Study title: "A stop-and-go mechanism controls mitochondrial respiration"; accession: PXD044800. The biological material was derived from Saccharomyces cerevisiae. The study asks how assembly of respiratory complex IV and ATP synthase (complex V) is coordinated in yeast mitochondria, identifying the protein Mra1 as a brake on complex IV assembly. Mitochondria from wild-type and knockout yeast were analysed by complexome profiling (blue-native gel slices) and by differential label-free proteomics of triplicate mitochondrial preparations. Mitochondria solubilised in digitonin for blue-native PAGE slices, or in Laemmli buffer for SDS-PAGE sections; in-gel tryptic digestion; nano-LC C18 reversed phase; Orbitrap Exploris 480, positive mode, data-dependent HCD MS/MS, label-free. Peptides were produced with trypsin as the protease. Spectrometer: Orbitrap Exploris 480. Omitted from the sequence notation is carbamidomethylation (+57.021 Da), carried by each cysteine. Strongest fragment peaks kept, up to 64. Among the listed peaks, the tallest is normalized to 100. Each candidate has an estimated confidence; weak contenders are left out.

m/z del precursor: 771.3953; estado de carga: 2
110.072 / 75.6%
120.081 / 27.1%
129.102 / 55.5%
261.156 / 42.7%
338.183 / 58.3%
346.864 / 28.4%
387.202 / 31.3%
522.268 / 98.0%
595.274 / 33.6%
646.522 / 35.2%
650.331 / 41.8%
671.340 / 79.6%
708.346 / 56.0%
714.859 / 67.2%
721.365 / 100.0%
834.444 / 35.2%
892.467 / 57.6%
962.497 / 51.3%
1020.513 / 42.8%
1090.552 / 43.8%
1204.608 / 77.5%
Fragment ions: {"y2 +NK": 261.156, "y4 +FN": 522.268, "y5 +Q": 650.331, "y6 +A": 721.365, "y7 +L": 834.444, "y8 +Q": 962.497, "y9 +Q": 1090.552, "y10 +N": 1204.608, "y11(2+) +H": 671.340, "y12(2+) +S": 714.859, "b3 +LSH": 338.183, "b6 +NQQ": 708.346, "b8 +LA": 892.467, "b9 +Q": 1020.513, "y1-18": 129.102, "immonium H": 110.072, "immonium F": 120.081}
Best match: LSHNQQLAQFNNK 0.99
Mods: none
Formula: C66H104N22O21
Calculated mass: 1540.7746 Da
Mass error: +0.9 ppm
Intensity explained: 89%
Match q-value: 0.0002
Source protein: Presequence translocated-associated motor subunit PAM17, mitochondrial (PAM17, P36147)
Protein's organism: Saccharomyces cerevisiae
Measured neutral mass: 1540.776 Da
Residues the ladder does not order: F10-N11, N12-K13